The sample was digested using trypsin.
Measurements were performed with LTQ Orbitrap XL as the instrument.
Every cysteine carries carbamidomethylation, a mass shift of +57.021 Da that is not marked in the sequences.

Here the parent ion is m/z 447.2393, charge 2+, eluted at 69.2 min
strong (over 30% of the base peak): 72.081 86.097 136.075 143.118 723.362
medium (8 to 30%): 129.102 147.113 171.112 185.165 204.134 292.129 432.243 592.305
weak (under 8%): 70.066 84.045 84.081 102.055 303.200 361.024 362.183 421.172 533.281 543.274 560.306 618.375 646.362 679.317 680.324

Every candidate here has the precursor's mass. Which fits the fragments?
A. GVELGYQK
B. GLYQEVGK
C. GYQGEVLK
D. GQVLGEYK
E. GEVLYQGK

Answer: B

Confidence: 99%
Fragment ions: 147.11 [y1+]; 204.13 [y2+]; 303.20 [y3+]; 432.24 [y4+]; 560.31 [y5+]; 723.36 [y6+]; 362.18 [y6++]; 171.11 [b2+]; 129.10 [y1-H2O+]; 543.27 [y5-NH3+]; 143.12 [a2+]; 292.13 [internal YQ]; 421.17 [internal YQE]; 72.08 [immonium V]; 84.05 [immonium E-H2O]; 84.08 [immonium K-NH3]; 86.10 [immonium L/I]; 102.06 [immonium E]; 136.08 [immonium Y]